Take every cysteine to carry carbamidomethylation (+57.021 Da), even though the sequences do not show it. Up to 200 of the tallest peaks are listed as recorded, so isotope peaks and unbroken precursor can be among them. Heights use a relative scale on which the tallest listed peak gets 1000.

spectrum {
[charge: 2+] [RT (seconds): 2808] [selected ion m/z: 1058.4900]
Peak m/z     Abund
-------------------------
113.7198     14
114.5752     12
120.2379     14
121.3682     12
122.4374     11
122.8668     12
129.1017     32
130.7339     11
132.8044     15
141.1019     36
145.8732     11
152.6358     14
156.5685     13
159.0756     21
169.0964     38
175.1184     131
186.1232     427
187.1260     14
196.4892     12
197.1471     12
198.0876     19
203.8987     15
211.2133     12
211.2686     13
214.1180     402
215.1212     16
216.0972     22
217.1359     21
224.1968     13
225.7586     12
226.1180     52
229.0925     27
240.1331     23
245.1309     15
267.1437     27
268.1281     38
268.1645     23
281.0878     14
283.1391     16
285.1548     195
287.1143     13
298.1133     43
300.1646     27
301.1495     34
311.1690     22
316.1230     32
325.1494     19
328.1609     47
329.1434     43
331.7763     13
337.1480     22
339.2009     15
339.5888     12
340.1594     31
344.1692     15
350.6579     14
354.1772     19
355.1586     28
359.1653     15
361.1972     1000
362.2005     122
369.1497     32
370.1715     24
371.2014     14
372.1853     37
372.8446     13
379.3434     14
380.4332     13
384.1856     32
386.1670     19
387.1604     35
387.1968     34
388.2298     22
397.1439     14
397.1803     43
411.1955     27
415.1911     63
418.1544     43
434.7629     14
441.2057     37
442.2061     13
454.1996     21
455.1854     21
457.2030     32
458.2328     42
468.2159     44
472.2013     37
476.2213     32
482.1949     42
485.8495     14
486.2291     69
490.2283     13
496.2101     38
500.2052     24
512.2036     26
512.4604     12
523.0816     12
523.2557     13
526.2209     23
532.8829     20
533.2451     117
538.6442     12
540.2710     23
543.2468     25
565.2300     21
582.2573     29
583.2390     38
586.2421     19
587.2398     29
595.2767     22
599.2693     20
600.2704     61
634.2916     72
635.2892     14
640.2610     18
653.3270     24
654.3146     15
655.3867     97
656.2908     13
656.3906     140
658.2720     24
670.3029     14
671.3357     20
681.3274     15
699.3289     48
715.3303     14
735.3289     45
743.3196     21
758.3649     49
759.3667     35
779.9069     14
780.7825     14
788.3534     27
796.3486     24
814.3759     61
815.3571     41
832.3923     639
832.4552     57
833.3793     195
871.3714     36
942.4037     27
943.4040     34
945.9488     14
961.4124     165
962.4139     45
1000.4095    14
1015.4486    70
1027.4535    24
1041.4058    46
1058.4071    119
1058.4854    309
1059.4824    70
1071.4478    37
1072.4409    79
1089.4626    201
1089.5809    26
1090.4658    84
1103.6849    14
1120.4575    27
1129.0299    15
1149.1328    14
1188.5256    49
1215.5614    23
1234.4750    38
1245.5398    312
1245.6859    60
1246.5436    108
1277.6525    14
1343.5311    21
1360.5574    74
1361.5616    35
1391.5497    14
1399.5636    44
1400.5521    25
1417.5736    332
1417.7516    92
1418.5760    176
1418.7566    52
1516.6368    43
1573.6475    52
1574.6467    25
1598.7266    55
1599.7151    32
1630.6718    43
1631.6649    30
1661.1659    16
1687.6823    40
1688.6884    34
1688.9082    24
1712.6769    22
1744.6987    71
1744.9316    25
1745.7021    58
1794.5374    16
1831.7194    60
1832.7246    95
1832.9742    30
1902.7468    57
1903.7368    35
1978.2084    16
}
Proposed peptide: NVASGGGGVGDGVQEPTTGN[+0.9840]WR
Confidence: 99%
Modifications: deamidation on N20; Chemical formula: C87H134N28O34; Share of listed intensity explained: 41%; Bond coverage: 12 of 21; Protein's organism: Homo sapiens; Measured neutral mass: 2114.965 Da; Order not fixed by the main ion series: N1-V2, V9-E15, P16-T17
Ions assigned: y_2 (361.1972), y_7 (832.3923), a_2 (186.1232), b_2 (214.1180), precursor^2 (1058.4854), b_3 (285.1548), y_1 (175.1184), y_2+i (362.2005), y_4 (533.2451), y_5 (634.2916), b_6 (486.2291), b_8 (600.2704), y_7-H2O (814.3759), b_6-H2O (468.2159), internal GVGD (329.1434), a_6 (458.2328), b_8-NH3 (583.2390), b_3-NH3 (268.1281), internal PTTGN[+0.9840] (472.2013), b_4 (372.1853), y_3 (476.2213), b_8-H2O (582.2573), b_4-NH3 (355.1586), b_5-H2O (411.1955), b_3-H2O (267.1437), internal GGGG (229.0925), b_7 (543.2468), b_7-NH3 (526.2209), internal ASG (216.0972), internal AS (159.0756), b_4-H2O (354.1772), internal ASG-H2O (198.0876), b_2+i (215.1212), b_9-H2O (681.3274), y_2-NH3 (344.1692), y_5+i (635.2892), a_2+i (187.1260)

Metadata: Species sampled: Homo sapiens. Experimental condition: clinical group: histologically normal; time: adult; material: CD8+ T cells; extract: basic reversed-phase peptide fractionation; method: basic reversed-phase fractionation, LTQ Orbitrap Elite; fraction: 22. The protease here was trypsin. Method used for fragmentation: HCD.